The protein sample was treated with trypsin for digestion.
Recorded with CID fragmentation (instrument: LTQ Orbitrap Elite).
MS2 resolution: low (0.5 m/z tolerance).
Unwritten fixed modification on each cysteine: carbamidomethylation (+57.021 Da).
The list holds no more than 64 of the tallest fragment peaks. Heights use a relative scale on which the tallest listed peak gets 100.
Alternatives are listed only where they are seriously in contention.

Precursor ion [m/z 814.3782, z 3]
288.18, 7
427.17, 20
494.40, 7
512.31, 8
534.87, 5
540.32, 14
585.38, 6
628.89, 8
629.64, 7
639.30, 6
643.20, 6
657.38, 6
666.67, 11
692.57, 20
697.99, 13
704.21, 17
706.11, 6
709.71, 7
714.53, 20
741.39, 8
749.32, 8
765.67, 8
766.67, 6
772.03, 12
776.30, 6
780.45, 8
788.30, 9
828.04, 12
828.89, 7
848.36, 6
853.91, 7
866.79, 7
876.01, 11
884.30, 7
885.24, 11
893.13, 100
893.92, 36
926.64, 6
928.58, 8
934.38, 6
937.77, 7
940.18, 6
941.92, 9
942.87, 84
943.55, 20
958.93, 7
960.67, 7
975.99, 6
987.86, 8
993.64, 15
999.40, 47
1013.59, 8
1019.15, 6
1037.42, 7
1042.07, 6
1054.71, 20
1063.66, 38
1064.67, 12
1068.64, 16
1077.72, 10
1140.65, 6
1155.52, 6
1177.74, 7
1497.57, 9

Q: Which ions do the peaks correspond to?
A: 893.13 (y(14) 2+), 942.87 (y(15) 2+), 999.40 (y(16) 2+), 1063.66 (y(17) 2+), 1054.71 (y(17)-H2O 2+), 714.53 (y(11) 2+), 692.57 (y(5)), 427.17 (b(3)-H2O), 1068.64 (b(17)-H2O 2+), 540.32 (b(4)-H2O), 772.03 (y(12) 2+), 666.67 (y(16) 3+), 1077.72 (b(17) 2+), 1497.57 (b(12)-H2O), 628.89 (y(15) 3+), 1013.59 (y(8)), 749.32 (b(12)-H2O 2+), 639.30 (b(5)-H2O), 926.64 (y(7))

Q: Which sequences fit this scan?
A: EWEIVNQDNHYSPHFQEIR
Certainty: 99%
Could also be: none